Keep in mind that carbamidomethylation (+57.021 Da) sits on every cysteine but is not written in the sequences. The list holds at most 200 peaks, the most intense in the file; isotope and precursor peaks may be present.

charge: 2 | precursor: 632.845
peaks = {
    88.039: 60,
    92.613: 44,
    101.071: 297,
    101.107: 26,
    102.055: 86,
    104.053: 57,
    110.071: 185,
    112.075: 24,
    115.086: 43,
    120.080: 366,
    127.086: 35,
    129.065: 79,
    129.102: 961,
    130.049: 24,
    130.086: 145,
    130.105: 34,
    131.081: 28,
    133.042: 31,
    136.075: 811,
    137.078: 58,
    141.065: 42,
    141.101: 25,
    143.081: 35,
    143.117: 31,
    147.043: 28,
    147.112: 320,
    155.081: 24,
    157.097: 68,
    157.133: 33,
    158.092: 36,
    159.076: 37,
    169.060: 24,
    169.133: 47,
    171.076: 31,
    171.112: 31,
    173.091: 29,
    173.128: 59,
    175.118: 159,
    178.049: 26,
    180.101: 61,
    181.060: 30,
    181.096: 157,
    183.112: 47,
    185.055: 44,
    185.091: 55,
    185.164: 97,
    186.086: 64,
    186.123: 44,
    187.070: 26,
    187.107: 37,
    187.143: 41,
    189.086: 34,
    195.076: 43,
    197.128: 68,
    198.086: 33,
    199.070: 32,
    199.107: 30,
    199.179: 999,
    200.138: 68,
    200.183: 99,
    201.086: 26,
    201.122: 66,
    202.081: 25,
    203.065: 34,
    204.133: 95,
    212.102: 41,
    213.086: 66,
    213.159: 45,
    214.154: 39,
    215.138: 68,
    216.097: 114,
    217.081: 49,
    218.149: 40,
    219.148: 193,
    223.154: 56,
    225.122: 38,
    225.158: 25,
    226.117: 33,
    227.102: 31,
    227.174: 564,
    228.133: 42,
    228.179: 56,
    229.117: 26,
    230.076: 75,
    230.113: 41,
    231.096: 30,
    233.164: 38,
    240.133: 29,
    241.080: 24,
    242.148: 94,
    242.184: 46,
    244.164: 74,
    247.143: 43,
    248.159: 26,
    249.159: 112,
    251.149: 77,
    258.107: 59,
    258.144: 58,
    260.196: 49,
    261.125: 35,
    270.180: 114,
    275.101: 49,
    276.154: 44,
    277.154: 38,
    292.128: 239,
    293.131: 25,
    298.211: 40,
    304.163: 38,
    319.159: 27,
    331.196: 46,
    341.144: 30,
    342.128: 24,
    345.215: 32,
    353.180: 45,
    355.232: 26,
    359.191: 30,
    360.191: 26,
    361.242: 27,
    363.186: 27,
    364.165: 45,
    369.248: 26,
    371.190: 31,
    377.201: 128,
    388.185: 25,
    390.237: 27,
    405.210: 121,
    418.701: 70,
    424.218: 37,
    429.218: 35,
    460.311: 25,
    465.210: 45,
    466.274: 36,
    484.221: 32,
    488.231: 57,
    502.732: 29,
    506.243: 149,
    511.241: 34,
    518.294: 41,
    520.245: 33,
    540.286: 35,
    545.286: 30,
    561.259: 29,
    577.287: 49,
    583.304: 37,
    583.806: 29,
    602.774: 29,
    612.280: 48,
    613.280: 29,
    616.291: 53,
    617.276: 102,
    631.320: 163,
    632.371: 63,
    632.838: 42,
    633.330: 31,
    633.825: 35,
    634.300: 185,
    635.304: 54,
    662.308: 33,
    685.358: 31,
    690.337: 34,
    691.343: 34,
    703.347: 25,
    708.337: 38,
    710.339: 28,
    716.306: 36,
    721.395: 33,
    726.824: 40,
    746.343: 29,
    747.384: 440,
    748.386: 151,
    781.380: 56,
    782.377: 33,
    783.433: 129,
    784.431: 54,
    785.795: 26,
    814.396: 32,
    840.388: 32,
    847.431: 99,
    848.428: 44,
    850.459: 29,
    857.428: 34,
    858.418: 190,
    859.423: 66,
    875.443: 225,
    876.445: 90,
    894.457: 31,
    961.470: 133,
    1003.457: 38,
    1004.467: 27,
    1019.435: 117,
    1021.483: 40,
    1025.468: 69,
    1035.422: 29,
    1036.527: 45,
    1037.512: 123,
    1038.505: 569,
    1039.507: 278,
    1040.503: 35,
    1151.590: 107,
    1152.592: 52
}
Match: ILYQLQETEK, 99%
Chemical formula: C57H93N13O19 | Matched intensity: 53% | Bonds covered: 8 of 9 | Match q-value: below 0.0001 | Protein match: U5 small nuclear ribonucleoprotein 200 kDa helicase (SNRNP200, A0A671XRR3) | Organism: Sparus aurata | Residues whose order the peaks leave open: L5-Q6
Ion assignments: 101.071 -> imm Q, 101.107 -> imm K, 102.055 -> imm E, 129.102 -> y1-18, 130.086 -> y1-17, 130.105 -> y1-18 13C, 136.075 -> imm Y, 137.078 -> imm Y 13C, 147.112 -> y1, 199.179 -> a2, 200.183 -> a2 13C, 213.086 -> ET-18 internal, 214.154 -> QL-28 internal, 227.174 -> b2, 228.179 -> b2 13C, 230.113 -> QE-28 internal, 231.096 -> ET internal, 242.148 -> QL internal, 249.159 -> LY-28 internal, 258.107 -> QE internal, 258.144 -> y2-18, 276.154 -> y2, 277.154 -> LY internal, 292.128 -> YQ internal, 293.131 -> YQ internal 13C, 353.180 -> LQE-18 internal, 359.191 -> y3-18, 371.190 -> LQE internal, 377.201 -> y3, 390.237 -> b3, 405.210 -> LYQ internal, 429.218 -> y7-18^2, 488.231 -> y4-18, 506.243 -> y4, 511.241 -> y8-17^2, 518.294 -> b4, 616.291 -> y5-18, 617.276 -> y5-17, 632.838 -> precursor^2, 747.384 -> y6, 748.386 -> y6 13C, 857.428 -> y7-18, 858.418 -> y7-17, 859.423 -> y7-17 13C, 875.443 -> y7, 876.445 -> y7 13C, 1021.483 -> y8-17, 1038.505 -> y8, 1039.507 -> y8 13C, 1040.503 -> y8 13C2, 1151.590 -> y9, 1152.592 -> y9 13C
Looks chimeric with: FVGDTDPVMER/2 at m/z 633.29, with 175.118 -> y1, 247.143 -> b2, 304.163 -> b3, 631.320 -> y5, 746.343 -> y6, 1019.435 -> y9

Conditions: The sample was sourced from Sparus aurata. Sample conditions: material: skin mucus; treatment: hypoxia. Digestion was done with trypsin. Instrument: Q Exactive.